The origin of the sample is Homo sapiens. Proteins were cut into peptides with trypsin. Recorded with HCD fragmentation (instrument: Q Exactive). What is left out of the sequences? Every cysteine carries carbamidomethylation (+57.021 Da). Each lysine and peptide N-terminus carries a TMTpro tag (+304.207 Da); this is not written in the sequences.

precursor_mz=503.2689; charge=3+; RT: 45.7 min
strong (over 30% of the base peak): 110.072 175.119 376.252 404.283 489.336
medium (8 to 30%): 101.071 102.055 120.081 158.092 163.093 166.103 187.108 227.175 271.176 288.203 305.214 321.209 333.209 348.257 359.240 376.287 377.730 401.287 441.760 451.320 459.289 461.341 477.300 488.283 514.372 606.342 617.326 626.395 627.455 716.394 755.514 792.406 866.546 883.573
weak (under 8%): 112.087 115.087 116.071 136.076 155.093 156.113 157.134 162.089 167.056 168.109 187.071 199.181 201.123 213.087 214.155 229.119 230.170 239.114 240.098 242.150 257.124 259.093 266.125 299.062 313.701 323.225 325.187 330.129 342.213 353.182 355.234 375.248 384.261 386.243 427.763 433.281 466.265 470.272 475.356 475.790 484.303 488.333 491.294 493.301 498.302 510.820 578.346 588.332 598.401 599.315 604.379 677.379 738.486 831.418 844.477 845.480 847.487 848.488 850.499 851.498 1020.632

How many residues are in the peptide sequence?
11 residues in total.

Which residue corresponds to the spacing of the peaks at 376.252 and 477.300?
Delta = 101.048; match: threonine (T) (residue mass 101.048).

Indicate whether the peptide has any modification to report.
No reportable modification.

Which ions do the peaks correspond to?
175.12 = y_1 | 288.20 = y_2 | 359.24 = y_3 | 488.28 = y_4 | 617.33 = y_5 | 716.39 = y_6 | 831.42 = y_7 | 376.25 = b_1 | 477.30 = b_2 | 606.34 = b_3 | 677.38 = b_4 | 792.41 = b_5 | 158.09 = y_1-NH3 | 271.18 = y_2-NH3 | 342.21 = y_3-NH3 | 470.27 = y_4-H2O | 599.32 = y_5-H2O | 459.29 = b_2-H2O | 588.33 = b_3-H2O | 348.26 = a_1 | 578.35 = a_3 | 330.13 = internal EEA | 102.06 = imm E | 112.09 = imm R-NH3 | 305.21 = whole tag

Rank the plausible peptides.
* ATEADVEEALR | 0.99

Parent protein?
DNA replication licensing factor MCM5 (MCM5, P33992), residues 632 to 642.

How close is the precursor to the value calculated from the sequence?
Error in ppm: -0.1 (calculated m/z 503.2690).

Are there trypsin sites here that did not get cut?
None present.

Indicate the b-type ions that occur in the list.
b1, b2, b3, b4 and b5.